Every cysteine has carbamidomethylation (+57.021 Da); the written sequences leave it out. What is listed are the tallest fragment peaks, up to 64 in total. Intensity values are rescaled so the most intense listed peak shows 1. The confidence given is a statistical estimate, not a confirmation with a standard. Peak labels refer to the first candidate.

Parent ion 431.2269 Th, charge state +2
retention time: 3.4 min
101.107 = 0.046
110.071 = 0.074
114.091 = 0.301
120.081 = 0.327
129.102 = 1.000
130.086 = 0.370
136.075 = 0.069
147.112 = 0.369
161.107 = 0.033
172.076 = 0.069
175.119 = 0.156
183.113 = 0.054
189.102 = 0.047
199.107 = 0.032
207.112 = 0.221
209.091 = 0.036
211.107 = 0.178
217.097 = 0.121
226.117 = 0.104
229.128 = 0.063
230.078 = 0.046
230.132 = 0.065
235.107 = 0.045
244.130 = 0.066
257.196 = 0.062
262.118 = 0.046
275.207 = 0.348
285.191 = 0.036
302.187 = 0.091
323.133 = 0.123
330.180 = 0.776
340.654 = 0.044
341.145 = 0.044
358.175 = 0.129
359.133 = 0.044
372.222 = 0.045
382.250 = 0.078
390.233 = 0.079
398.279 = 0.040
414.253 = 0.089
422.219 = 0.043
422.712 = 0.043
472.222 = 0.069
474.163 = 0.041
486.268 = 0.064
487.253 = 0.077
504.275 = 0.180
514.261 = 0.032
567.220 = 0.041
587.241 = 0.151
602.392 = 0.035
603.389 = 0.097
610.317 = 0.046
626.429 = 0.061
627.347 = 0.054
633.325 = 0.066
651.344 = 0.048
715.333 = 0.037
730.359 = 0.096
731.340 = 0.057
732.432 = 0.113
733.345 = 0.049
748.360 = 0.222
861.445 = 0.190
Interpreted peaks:
* 101.107 = imm. K
* 120.081 = imm. F
* 129.102 = y1-H2O
* 130.086 = y1-NH3
* 147.112 = y1
* 183.113 = a2
* 211.107 = b2
* 244.130 = y2-H2O
* 330.180 = a3
* 341.145 = b3-NH3
* 358.175 = b3
* 372.222 = y3-H2O
* 390.233 = y3
* 422.219 = precursor-H2O++
* 422.712 = precursor-NH3++
* 472.222 = b4
* 486.268 = y4-H2O
* 487.253 = y4-NH3
* 504.275 = y4
* 651.344 = y5
* 715.333 = b6
* 861.445 = precursor
Call: (-17.03)-QVFNKDK
Conf.: very likely, 90%
Modified residues: cyclisation to pyroglutamate on the N-terminus
Chemical formula: C39H60N10O12
Theoretical neutral mass: 860.4392 Da
Error: +0.0 ppm
Bond coverage: 4 of 6
Measured neutral mass: 860.439 Da
Stretches of unproven order: Q1-V2, K5-D6

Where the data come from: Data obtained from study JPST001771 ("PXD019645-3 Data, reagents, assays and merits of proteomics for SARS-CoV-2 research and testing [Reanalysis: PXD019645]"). Proteolysis: trypsin. Analysis was carried out on Orbitrap Fusion Lumos.